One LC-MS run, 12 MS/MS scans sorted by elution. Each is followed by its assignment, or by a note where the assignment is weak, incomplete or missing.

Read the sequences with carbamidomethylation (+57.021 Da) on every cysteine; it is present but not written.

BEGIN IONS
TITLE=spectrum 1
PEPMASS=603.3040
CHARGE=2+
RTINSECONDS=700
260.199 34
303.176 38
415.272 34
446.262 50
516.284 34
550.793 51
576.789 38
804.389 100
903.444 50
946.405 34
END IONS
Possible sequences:
1. SSKVENDGELK [0.90]
Formula: C49H84N14O21
Matched intensity: 69%
Cleavages seen: 4 of 10
Protein: Solute carrier organic anion transporter family member 1A6 (Slco1a6, Q99J94)
Protein positions: 657-667
Ion assignments: 260.199 y_2 | 446.262 y_4 | 550.793 y_10-H2O(2+) | 804.389 y_7 | 903.444 y_8 | 946.405 b_9

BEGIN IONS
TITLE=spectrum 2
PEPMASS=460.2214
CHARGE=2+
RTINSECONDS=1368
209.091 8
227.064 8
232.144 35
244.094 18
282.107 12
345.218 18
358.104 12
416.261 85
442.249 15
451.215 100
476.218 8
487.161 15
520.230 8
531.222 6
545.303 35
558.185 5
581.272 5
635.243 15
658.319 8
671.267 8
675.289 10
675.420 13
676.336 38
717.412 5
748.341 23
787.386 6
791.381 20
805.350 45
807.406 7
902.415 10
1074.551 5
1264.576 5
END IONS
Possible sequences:
1. QDMEALGR [0.99]
Formula: C36H62N12O14S
Matched intensity: 62%
Cleavages seen: 6 of 7
Protein: Solute carrier family 22 member 13 (Slc22a13, Q6A4L0)
Protein positions: 530-537
Ion assignments: 227.064 b_2-NH3 | 232.144 y_2 | 244.094 b_2 | 345.218 y_3 | 358.104 b_3-NH3 | 416.261 y_4 | 451.215 precursor-H2O(2+) | 545.303 y_5 | 558.185 b_5-NH3 | 671.267 b_6-NH3 | 676.336 y_6 | 791.381 y_7

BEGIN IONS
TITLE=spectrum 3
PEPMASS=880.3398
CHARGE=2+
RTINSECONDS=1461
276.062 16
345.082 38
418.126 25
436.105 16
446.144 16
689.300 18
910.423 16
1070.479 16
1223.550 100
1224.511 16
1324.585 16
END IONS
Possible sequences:
1. CDCTPDTYGPQCASK [0.90]
Formula: C69H106N20O28S3
Matched intensity: 51%
Cleavages seen: 4 of 14
Protein: Cubilin (Cubn, Q9JLB4)
Protein positions: 196-210
Ion assignments: 276.062 b_2 | 910.423 y_8 | 1223.550 y_11 | 1324.585 y_12

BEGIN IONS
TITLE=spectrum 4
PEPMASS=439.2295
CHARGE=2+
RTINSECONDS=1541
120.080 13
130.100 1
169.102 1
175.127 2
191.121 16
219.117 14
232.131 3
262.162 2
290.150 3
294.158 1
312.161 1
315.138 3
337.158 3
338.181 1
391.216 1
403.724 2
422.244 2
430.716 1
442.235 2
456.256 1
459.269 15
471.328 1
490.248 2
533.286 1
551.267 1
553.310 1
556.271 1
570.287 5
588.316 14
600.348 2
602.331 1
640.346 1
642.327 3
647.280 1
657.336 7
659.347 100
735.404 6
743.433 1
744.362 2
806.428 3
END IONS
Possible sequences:
1. AFAENLGR [0.99]
Formula: C38H60N12O12
Matched intensity: 75%
Cleavages seen: 4 of 7
Protein: Probable D-lactate dehydrogenase, mitochondrial (Ldhd, Q7TNG8)
Protein positions: 423-430
Ion assignments: 120.080 Imm-F | 191.121 a_2 | 219.117 b_2 | 290.150 b_3 | 430.716 precursor-NH3(2+) | 442.235 y_4-NH3 | 459.269 y_4 | 588.316 y_5 | 642.327 y_6-NH3 | 659.347 y_6 | 806.428 y_7

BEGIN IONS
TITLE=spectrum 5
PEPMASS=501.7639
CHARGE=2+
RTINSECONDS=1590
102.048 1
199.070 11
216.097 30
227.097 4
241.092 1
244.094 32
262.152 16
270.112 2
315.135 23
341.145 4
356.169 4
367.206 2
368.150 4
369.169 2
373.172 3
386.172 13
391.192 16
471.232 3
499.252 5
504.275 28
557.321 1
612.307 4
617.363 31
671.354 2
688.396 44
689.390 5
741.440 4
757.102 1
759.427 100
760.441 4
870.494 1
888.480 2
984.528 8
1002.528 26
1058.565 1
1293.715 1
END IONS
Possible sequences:
1. GGEAGRSRGR [0.80]
Ion assignments: 216.097 a_3 | 244.094 b_3 | 315.135 b_4 | 688.396 y_6 | 759.427 y_7 | 888.480 y_8 | 1002.528 precursor

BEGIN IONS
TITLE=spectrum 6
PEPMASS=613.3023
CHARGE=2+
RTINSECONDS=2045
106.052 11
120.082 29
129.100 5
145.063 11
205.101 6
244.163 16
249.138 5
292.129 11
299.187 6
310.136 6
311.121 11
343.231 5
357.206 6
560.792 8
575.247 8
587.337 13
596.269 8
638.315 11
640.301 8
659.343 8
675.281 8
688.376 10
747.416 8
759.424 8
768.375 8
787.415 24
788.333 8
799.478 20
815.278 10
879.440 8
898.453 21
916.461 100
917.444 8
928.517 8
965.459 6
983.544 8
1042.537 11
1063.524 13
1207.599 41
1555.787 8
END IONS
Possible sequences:
1. KITEDTVEFGS [0.90]
Formula: C53H84N12O21
Matched intensity: 43%
Cleavages seen: 4 of 10
Protein: ATP-binding cassette sub-family D member 3 (Abcd3, P55096)
Protein positions: 649-659
Ion assignments: 120.082 Imm-F | 145.063 y_2-H2O | 292.129 y_3-H2O | 310.136 y_3 | 343.231 b_3 | 759.424 a_7 | 787.415 b_7 | 898.453 b_8-H2O | 916.461 b_8 | 1063.524 b_9

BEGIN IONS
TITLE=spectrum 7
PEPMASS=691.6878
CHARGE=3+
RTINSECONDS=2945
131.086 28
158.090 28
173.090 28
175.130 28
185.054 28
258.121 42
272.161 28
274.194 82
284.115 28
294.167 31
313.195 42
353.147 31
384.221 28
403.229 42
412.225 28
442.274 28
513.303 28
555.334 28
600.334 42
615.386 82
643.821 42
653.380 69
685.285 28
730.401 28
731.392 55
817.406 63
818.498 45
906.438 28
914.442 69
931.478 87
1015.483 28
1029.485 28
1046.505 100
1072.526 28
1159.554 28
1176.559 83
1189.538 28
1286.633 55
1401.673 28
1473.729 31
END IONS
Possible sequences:
1. GTGLTAVAVQEDNSDVIEVR [0.90]
Formula: C86H145N25O34
Matched intensity: 35%
Cleavages seen: 6 of 19
Protein: Sushi domain-containing protein 2 (Susd2, Q9DBX3)
Protein positions: 497-516
Ion assignments: 158.090 y_1-NH3 | 272.161 int. TGL | 403.229 y_3 | 412.225 b_5-H2O | 600.334 b_7 | 615.386 y_5 | 730.401 y_6 | 914.442 y_8-NH3 | 931.478 y_8 | 1029.485 y_9-NH3 | 1046.505 y_9 | 1473.729 y_13

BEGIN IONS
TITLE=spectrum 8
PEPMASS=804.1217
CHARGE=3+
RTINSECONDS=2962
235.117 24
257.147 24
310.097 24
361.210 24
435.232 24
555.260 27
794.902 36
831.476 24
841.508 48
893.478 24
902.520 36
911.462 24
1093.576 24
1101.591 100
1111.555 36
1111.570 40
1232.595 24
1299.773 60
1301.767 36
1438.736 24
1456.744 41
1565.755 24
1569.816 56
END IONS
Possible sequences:
1. IRHHHTEVTPTFIAVVQAVVR [0.60]
Ion assignments: 911.462 b_7 | 1093.576 b_9-H2O | 1111.570 b_9 | 1299.773 y_12 | 1438.736 b_12-H2O | 1456.744 b_12 | 1569.816 b_13

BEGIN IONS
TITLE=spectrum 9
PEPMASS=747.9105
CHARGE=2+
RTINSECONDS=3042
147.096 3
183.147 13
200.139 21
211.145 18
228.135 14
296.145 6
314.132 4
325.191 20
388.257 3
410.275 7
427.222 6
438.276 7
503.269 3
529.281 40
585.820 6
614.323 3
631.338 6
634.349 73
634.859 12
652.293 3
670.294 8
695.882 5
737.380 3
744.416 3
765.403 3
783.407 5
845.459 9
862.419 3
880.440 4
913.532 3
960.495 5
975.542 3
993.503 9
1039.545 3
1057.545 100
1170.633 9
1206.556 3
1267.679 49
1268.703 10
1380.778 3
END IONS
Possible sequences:
1. NLPLPDTIQDIQK [0.99]
Formula: C66H111N17O22
Matched intensity: 82%
Cleavages seen: 9 of 12
Protein: Solute carrier family 22 member 12 (Slc22a12, Q8CFZ5)
Protein positions: 520-532
Ion assignments: 183.147 int. LP-CO | 200.139 a_2 | 211.145 int. LP | 228.135 b_2 | 314.132 int. PDT | 325.191 b_3 | 388.257 y_3 | 410.275 a_4 | 438.276 b_4 | 529.281 y_9(2+) | 585.820 y_10(2+) | 614.323 y_5-NH3 | 631.338 y_5 | 634.349 y_11(2+) | 744.416 y_6 | 845.459 y_7 | 960.495 y_8 | 1039.545 y_9-H2O | 1057.545 y_9 | 1170.633 y_10 | 1267.679 y_11 | 1380.778 y_12

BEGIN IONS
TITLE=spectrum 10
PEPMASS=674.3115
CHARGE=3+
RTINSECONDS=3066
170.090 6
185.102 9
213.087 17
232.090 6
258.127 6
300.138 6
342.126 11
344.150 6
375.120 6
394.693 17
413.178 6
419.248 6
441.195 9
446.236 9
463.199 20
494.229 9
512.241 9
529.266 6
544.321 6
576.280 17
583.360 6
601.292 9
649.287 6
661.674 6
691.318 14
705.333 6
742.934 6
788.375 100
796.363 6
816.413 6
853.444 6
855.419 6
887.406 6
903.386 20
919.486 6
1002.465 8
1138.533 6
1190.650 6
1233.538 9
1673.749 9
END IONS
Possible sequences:
1. ALYPDEVACVDPDICQR [0.90]
Formula: C85H133N23O30S2
Matched intensity: 47%
Cleavages seen: 6 of 16
Protein: Sodium/glucose cotransporter 4 (Slc5a9, Q8VDT1)
Protein positions: 337-353
Ion assignments: 213.087 int. PD | 394.693 y_6(2+) | 441.195 int. PDEV | 691.318 y_5 | 788.375 b_7 | 903.386 y_7 | 1002.465 y_8 | 1233.538 b_11 | 1673.749 y_14

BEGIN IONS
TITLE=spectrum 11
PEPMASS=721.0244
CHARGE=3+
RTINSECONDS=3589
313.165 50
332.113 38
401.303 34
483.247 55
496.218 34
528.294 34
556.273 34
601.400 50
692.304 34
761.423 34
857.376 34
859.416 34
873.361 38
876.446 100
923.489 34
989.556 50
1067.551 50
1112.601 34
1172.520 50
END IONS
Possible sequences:
1. SPGWPQGYANNLDCSIILR [0.60]
Ion assignments: 601.400 y_5 | 692.304 b_7-H2O | 761.423 y_6 | 859.416 y_7-NH3 | 876.446 y_7 | 989.556 y_8 | 1172.520 b_11

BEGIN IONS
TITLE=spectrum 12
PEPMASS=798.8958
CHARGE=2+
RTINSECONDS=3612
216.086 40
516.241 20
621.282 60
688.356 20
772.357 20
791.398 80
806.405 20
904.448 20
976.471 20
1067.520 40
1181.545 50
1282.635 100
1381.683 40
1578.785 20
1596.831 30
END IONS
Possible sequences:
1. SQVTNYLGIEWMR [0.90]
Formula: C71H109N19O21S
Matched intensity: 59%
Cleavages seen: 5 of 12
Protein: Glycine amidinotransferase, mitochondrial (Gatm, Q9D964)
Protein positions: 270-282
Ion assignments: 621.282 y_4 | 791.398 y_6 | 806.405 b_7 | 1067.520 y_8 | 1282.635 y_10 | 1381.683 y_11

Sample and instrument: The sample originates from Mus musculus. The study asks how dysbiosis (altered gut flora, for example after antibiotic treatment) changes protein levels in mouse liver and kidney, focusing on drug-metabolizing enzymes and transporters relevant to pharmacokinetics. Conditions of this sample: material: kidney. Peptides were produced with trypsin as the protease. Spectrometer: TripleTOF 5600.